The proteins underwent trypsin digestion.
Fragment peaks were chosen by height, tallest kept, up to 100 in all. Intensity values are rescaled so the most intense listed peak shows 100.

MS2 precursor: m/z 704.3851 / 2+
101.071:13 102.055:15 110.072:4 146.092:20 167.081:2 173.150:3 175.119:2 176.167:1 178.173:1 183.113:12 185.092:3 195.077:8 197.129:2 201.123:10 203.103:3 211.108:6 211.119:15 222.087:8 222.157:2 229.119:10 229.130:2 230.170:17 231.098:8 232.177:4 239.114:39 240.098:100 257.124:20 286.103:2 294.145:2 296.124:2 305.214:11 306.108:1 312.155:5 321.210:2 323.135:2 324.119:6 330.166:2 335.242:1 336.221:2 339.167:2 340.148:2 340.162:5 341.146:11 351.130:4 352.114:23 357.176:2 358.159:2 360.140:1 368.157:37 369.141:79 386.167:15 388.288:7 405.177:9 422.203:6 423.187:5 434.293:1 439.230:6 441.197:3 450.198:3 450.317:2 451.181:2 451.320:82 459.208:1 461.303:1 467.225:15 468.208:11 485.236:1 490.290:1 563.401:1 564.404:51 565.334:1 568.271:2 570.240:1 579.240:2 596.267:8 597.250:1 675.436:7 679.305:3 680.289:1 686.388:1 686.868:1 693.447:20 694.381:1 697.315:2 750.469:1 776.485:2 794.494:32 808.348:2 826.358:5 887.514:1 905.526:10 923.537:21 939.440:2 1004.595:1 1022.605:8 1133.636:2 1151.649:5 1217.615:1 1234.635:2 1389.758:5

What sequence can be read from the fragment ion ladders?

The neutral mass calculated from the precursor m/z 704.3851 and charge 2+ is 1406.756 Da.

Beginning at water plus a proton (19.018), read the y ions from the C-terminus:
y1 451.320: +432.302 = K(+304.21)
y2 564.404: +113.084 = L/I
y3 693.447: +129.043 = E
y4 794.494: +101.047 = T
y5 923.537: +129.043 = E
y6 1022.605: +99.068 = V
y7 1151.649: +129.044 = E
How far from the last y ion to MH+? 256.11 = a gap consistent with Q + Q

b series from the N-terminal end, starting value H+ (1.007):
b2 257.124: +256.117 = a gap consistent with Q + Q
b3 386.167: +129.043 = E
b4 485.236: +99.069 = V

Partial sequence: <256.117>EVETELK(+304.21). Read L as L or I.

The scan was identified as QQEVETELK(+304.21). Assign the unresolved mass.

QQ accounts for the 256.117 gap (calc. 256.117).
Its calculated mass is 1406.758 Da, and the precursor gives 1406.756.

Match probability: 99%
What each peak is: 101.071 [a1]; 102.055 [imm(E)]; 201.123 [EV-CO internal]; 203.103 [ET-CO internal]; 211.108 [EV-H2O internal]; 229.119 [EV internal]; 229.130 [a2]; 231.098 [ET internal]; 239.114 [b2-H2O]; 240.098 [b2-NH3]; 257.124 [b2]; 305.214 [cleaved tag]; 312.155 [VET-H2O internal]; 330.166 [VET internal]; 339.167 [QEV-H2O internal]; 340.148 [EVE-H2O internal]; 357.176 [QEV internal]; 358.159 [EVE internal]; 360.140 [ETE internal]; 368.157 [b3-H2O]; 369.141 [b3-NH3]; 386.167 [b3]; 434.293 [y1-NH3]; 451.320 [y1]; 459.208 [EVET internal]; 467.225 [b4-H2O]; 468.208 [b4-NH3]; 485.236 [b4]; 564.404 [y2]; 596.267 [b5-H2O]; 597.250 [b5-NH3]; 675.436 [y3-H2O]; 693.447 [y3]; 697.315 [b6-H2O]; 776.485 [y4-H2O]; 794.494 [y4]; 826.358 [b7-H2O]; 905.526 [y5-H2O]; 923.537 [y5]; 939.440 [b8-H2O]; 1004.595 [y6-H2O]; 1022.605 [y6]; 1133.636 [y7-H2O]; 1151.649 [y7]